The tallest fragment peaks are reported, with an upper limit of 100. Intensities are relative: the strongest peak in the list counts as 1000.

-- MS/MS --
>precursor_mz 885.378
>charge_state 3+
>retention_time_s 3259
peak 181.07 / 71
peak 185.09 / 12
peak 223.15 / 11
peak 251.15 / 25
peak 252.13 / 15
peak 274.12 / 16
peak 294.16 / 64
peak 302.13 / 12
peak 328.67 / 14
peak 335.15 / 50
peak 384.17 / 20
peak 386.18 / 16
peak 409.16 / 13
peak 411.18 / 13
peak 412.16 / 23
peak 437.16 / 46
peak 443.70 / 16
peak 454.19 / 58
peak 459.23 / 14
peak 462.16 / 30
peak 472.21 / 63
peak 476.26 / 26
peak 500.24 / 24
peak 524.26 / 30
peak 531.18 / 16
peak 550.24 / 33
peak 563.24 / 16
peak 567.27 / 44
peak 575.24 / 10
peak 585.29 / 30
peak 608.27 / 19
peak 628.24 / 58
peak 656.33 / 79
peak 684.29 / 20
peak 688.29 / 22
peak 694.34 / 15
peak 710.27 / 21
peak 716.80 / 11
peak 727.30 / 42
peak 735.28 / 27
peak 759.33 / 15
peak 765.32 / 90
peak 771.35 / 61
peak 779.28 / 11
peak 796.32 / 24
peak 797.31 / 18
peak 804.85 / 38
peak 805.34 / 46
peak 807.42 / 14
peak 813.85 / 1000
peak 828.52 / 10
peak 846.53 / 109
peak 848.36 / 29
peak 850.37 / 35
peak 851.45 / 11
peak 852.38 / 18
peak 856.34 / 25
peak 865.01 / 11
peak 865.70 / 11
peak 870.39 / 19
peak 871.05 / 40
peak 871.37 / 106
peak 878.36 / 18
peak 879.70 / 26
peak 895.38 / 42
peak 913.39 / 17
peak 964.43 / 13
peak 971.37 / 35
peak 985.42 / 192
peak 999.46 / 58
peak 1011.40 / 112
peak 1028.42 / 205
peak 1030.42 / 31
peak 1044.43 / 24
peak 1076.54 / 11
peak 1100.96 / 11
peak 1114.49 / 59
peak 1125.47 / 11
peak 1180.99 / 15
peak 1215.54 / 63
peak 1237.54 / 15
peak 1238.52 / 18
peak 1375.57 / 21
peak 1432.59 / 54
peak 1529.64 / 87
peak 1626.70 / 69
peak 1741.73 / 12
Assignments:
  181.07 b1+
  223.15 internal-LH-CO
  251.15 internal-LH
  252.13 internal-PPG
  274.12 internal-LC(cam)
  294.16 b2+
  302.13 internal-SVD
  328.67 y5++
  335.15 y2+
  386.18 y6++
  411.18 internal-LHC(cam)
  412.16 internal-PPGC(cam)
  443.70 y7++
  454.19 b3+
  462.16 internal-C(cam)SVD
  472.21 y3+
  500.24 y8++
  531.18 internal-PGC(cam)TD
  563.24 b9++
  567.27 b4+
  585.29 y4+
  608.27 y10++
  628.24 internal-PPGC(cam)TD
  656.33 y5+
  688.29 y11++
  716.80 y12++
  727.30 b5+
  765.32 y13++
  771.35 y6+
  796.32 b6-H2O+
  804.85 y14-H2O++
  805.34 y14-NH3++
  813.85 y14++
  871.37 y15++
  879.70 prec-NH3+++
  895.38 b7-H2O+
  913.39 b7+
  964.43 y17++
  999.46 y8+
  1028.42 b8+
  1044.43 y18++
  1100.96 y19++
  1114.49 y9+
  1125.47 b9+
  1180.99 y20++
  1215.54 y10+
  1237.54 y21++
  1375.57 y11+
  1432.59 y12+
  1529.64 y13+
  1626.70 y14+
  1741.73 y15+
Proposed peptide: (carb)-HLC(cam)IC(cam)SVDPPGC(cam)TDIDDALHC(cam)R
Posterior probability: 99%
Cleavages seen: 19 of 21
Observed mass: 2653.112 Da

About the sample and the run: The biological source of the sample is Homo sapiens. The proteins were cleaved with trypsin. Frag. method: HCD.